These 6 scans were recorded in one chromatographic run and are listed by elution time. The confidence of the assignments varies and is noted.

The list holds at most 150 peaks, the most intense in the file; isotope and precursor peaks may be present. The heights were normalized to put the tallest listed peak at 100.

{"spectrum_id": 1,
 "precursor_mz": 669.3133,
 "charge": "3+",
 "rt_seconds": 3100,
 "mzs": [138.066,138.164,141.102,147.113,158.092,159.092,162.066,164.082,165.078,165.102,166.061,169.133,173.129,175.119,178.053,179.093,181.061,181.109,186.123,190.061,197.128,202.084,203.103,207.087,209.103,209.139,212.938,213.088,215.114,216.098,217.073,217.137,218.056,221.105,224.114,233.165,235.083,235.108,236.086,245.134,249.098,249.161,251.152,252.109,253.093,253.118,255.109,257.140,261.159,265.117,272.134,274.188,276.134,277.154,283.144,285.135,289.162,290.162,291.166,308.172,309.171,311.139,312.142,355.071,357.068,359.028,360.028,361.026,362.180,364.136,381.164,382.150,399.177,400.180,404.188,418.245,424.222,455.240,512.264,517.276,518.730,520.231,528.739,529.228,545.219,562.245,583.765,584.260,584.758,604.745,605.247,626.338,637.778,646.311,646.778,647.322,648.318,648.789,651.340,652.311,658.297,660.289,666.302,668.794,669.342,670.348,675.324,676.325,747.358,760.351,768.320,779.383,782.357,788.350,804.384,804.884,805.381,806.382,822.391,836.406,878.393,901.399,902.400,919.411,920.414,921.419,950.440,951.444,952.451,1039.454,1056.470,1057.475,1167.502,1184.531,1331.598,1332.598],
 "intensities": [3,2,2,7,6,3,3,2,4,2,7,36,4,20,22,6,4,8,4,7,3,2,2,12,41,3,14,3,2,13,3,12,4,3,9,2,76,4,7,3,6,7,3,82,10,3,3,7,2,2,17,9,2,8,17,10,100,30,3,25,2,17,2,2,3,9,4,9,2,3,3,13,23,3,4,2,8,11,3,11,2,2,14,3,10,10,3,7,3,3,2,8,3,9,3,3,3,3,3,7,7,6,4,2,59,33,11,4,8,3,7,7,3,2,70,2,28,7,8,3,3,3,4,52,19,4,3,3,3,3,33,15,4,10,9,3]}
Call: not identified

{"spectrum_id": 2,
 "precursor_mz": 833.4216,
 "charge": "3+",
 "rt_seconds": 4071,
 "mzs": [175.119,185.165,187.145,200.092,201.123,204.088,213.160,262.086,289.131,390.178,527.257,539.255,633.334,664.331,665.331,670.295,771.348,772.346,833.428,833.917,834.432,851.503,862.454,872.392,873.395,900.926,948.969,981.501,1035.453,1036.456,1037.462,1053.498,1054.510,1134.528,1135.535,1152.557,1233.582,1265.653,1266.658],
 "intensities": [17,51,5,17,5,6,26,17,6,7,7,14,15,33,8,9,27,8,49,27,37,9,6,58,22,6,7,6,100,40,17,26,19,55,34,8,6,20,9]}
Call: none found

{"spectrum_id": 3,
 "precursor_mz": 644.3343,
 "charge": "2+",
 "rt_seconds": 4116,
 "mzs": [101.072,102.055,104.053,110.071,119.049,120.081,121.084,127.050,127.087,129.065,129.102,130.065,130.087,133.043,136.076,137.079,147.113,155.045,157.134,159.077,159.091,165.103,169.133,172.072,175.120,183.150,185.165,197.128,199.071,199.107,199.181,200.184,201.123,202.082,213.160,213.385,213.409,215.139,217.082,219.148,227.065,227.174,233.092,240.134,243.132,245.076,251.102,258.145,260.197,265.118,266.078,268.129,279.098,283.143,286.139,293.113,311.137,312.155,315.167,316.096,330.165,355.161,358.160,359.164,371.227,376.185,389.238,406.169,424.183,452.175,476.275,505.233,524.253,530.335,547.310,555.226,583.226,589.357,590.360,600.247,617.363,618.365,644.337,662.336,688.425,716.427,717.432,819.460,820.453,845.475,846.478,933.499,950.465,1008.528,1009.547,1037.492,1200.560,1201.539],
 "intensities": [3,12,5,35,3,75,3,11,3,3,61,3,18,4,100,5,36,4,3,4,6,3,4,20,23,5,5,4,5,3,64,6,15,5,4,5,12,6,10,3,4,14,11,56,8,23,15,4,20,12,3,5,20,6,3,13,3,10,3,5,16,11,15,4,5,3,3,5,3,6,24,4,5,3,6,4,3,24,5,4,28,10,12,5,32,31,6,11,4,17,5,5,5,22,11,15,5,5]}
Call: D(-18.01)GISNMVISEIK
Confidence: 0.70
Next best: DGIS(-18.01)NMVISEIK (0.15); other (0.15)
Species: Dreissena polymorpha
Annotated peaks for the first candidate:
- immonium E, 102.055
- immonium M, 104.053
- a2, 127.050
- y1-H2O, 129.102
- y1-NH3, 130.087
- y1, 147.113
- b2, 155.045
- a3, 240.134
- internal-GIS, 258.145
- y2, 260.197
- b3, 268.129
- internal-ISE-H2O, 312.155
- internal-ISN, 315.167
- internal-ISE, 330.165
- b4, 355.161
- y3-H2O, 371.227
- y3, 389.238
- b5-NH3, 452.175
- y4, 476.275
- b6-NH3, 583.226
- y5, 589.357
- y5 iso1, 590.360
- b6, 600.247
- precursor^2+, 644.337
- y6, 688.425
- y7, 819.460
- y8, 933.499

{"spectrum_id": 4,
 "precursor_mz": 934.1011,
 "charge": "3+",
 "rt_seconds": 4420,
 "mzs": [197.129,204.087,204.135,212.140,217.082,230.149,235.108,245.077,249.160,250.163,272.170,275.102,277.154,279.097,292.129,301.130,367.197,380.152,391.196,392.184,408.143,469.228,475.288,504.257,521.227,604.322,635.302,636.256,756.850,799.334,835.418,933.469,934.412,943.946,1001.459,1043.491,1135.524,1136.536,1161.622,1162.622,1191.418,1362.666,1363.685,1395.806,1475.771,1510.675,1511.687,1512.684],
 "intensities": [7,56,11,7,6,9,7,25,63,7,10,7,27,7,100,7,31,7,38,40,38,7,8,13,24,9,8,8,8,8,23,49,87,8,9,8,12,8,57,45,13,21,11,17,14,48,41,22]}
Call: IYDEYLDFTKPYDYHSIMHYGK as its M+2 isotope
Confidence: 0.99
Next best: none
Chemical formula: C132H180N28O38S; Theoretical neutral mass: 2797.2734 Da; Species: Dreissena polymorpha
Annotated peaks:
- y2, 204.135
- a2, 249.160
- a2 iso1, 250.163
- b2, 277.154
- y3, 367.197
- b3, 392.184
- internal-YDE, 408.143
- y4, 504.257
- b4, 521.227
- y5, 635.302
- y7, 835.418
- y15^2+, 943.946
- y16^2+, 1001.459
- y9, 1135.524
- y9 iso1, 1136.536
- y12, 1510.675
- y12 iso1, 1511.687
- y12 iso2, 1512.684

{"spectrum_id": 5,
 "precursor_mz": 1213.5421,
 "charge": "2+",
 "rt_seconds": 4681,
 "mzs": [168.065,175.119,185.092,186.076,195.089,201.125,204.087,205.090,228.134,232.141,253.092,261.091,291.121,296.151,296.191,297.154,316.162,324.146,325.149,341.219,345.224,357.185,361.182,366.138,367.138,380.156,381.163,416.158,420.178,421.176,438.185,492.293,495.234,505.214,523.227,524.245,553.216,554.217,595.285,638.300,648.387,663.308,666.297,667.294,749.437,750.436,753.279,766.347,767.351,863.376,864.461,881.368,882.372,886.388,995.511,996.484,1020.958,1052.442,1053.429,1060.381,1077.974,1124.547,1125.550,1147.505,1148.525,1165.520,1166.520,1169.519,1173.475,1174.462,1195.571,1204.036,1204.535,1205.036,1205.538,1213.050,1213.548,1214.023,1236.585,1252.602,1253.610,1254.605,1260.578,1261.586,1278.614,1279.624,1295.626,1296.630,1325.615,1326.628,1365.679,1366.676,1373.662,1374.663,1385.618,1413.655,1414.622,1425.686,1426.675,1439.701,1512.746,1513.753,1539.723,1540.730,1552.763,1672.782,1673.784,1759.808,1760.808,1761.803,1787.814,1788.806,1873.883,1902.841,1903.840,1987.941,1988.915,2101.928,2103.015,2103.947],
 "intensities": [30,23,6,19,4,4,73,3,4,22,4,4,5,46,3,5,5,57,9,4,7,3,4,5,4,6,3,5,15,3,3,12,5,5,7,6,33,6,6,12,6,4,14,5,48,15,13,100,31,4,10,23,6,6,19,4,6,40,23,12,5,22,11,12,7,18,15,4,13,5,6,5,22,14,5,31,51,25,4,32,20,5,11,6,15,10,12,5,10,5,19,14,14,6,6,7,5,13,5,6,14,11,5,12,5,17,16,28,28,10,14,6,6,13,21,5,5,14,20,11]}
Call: HWNDIGYNFLIGNDGNAYEGR as its M+1 isotope
Confidence: 0.90
Next best: none
Chemical formula: C108H149N31O34; Theoretical neutral mass: 2424.0883 Da; Species: Dreissena polymorpha
Annotated peaks:
- y1, 175.119
- y2, 232.141
- a2, 296.151
- a2 iso1, 297.154
- b2, 324.146
- b2 iso1, 325.149
- y3, 361.182
- internal-WND, 416.158
- b3-H2O, 420.178
- internal-AYEG, 421.176
- b3, 438.185
- y4, 524.245
- b4, 553.216
- b4 iso1, 554.217
- y5, 595.285
- a5, 638.300
- b5, 666.297
- y7, 766.347
- y7 iso1, 767.351
- y8-H2O, 863.376
- y8, 881.368
- y8 iso1, 882.372
- b7, 886.388
- y10, 1052.442
- b9, 1147.505
- y11, 1165.520
- y11 iso1, 1166.520
- precursor-H2O^2+, 1204.036
- precursor-NH3^2+, 1204.535
- precursor-NH3^2+ iso1, 1205.036
- precursor-NH3^2+ iso2, 1205.538
- precursor^2+, 1213.050
- precursor^2+ iso1, 1213.548
- b10, 1260.578
- b10 iso1, 1261.586
- y12, 1278.614
- y12 iso1, 1279.624
- b11, 1373.662
- b11 iso1, 1374.663
- b12-NH3, 1413.655
- y13, 1425.686
- y14, 1539.723
- y14 iso1, 1540.730
- y16, 1759.808
- y16 iso1, 1760.808
- y16 iso2, 1761.803
- y18, 1987.941
- y19, 2101.928

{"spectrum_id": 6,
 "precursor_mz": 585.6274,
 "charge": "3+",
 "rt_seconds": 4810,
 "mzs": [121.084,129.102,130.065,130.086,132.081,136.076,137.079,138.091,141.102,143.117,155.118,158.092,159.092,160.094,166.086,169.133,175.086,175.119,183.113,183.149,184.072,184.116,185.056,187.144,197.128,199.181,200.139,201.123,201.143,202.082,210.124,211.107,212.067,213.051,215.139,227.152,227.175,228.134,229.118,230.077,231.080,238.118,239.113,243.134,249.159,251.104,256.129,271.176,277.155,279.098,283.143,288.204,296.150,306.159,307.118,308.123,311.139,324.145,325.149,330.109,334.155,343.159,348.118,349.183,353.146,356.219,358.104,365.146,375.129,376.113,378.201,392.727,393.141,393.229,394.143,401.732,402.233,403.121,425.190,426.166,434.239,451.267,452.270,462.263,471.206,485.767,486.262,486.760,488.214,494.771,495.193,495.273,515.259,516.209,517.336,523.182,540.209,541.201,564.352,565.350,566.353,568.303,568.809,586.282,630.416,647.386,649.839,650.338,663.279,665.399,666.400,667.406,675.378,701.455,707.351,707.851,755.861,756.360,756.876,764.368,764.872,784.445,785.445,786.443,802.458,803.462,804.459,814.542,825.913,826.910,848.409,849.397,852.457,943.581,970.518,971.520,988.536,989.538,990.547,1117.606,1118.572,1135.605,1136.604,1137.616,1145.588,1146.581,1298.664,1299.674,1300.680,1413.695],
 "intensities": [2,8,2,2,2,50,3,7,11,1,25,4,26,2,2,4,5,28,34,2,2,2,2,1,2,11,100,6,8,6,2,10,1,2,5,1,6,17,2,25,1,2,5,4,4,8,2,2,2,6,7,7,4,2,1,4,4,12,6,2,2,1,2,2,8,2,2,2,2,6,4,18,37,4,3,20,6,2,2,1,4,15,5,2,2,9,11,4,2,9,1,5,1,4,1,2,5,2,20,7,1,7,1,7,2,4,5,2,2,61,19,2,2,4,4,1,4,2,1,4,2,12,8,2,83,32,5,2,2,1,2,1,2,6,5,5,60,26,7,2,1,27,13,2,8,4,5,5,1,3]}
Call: NLNDYFWHTLYIR
Confidence: 0.75
Next best: other (0.25)
Annotated peaks:
- immonium Y, 136.076
- immonium Y iso1, 137.079
- y1-NH3, 158.092
- immonium W, 159.092
- immonium W iso1, 160.094
- y1, 175.119
- internal-TL-CO, 187.144
- internal-TL-H2O, 197.128
- a2, 200.139
- a2 iso1, 201.143
- internal-ND-CO, 202.082
- b2-H2O, 210.124
- b2-NH3, 211.107
- internal-TL, 215.139
- b2, 228.134
- internal-ND, 230.077
- internal-ND iso1, 231.080
- internal-HT, 239.113
- internal-LY-CO, 249.159
- internal-DY-CO, 251.104
- y2-NH3, 271.176
- internal-LY, 277.155
- internal-DY, 279.098
- internal-YF-CO, 283.143
- y2, 288.204
- internal-WH-CO, 296.150
- internal-FW-CO, 306.159
- internal-YF, 311.139
- internal-WH, 324.145
- internal-WH iso1, 325.149
- internal-FW, 334.155
- internal-LND, 343.159
- internal-TLY, 378.201
- y6-H2O^2+, 392.727
- internal-NDY, 393.141
- y6-H2O^2+ iso1, 393.229
- internal-NDY iso1, 394.143
- y6^2+, 401.732
- y6^2+ iso1, 402.233
- internal-WHT, 425.190
- internal-DYF, 426.166
- y3-NH3, 434.239
- y3, 451.267
- y3 iso1, 452.270
- y7-H2O^2+, 485.767
- y7-NH3^2+, 486.262
- y7-NH3^2+ iso1, 486.760
- y7^2+, 494.771
- y7^2+ iso1, 495.273
- internal-HTLY, 515.259
- internal-NDYF, 540.209
- y4, 564.352
- y4 iso1, 565.350
- y4 iso2, 566.353
- y8^2+, 568.303
- y8^2+ iso1, 568.809
- y5-H2O, 647.386
- y9^2+, 649.839
- y9^2+ iso1, 650.338
- y5, 665.399
- y5 iso1, 666.400
- y5 iso2, 667.406
- y10^2+, 707.351
- y10^2+ iso1, 707.851
- y11-NH3^2+, 755.861
- y11-NH3^2+ iso1, 756.360
- y11^2+, 764.368
- y11^2+ iso1, 764.872
- y6-H2O, 784.445
- y6-H2O iso1, 785.445
- y6-H2O iso2, 786.443
- y6, 802.458
- y6 iso1, 803.462
- y6 iso2, 804.459
- y7-H2O, 970.518
- y7-H2O iso1, 971.520
- y7, 988.536
- y7 iso1, 989.538
- y7 iso2, 990.547
- y8-NH3, 1118.572
- y8, 1135.605
- y8 iso1, 1136.604
- y8 iso2, 1137.616
- y9, 1298.664
- y9 iso1, 1299.674
- y9 iso2, 1300.680
- y10, 1413.695

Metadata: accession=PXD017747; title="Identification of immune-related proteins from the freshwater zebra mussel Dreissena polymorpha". Material from Dreissena polymorpha was analysed. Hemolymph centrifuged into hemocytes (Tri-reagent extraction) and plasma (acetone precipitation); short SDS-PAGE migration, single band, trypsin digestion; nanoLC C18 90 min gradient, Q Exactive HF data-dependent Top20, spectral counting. Enzymatic digestion was performed using trypsin. These spectra were measured on Q Exactive HF.